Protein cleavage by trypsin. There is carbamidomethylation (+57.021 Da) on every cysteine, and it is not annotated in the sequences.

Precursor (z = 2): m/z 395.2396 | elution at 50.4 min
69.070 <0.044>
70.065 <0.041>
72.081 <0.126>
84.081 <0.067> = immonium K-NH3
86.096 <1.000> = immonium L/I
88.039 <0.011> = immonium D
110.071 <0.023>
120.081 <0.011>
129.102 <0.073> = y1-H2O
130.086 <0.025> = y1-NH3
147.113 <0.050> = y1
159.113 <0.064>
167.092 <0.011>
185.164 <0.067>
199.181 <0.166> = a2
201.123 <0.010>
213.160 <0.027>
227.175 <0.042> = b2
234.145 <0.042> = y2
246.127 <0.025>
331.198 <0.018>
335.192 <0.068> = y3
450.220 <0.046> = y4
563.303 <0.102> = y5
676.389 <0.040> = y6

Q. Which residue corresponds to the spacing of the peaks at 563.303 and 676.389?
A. The gap comes to 113.086. The residue that fits is leucine or isoleucine (L/I), residue mass 113.084.

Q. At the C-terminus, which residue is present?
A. Lysine, symbol K.

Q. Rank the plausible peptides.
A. ILLDTSK (99%)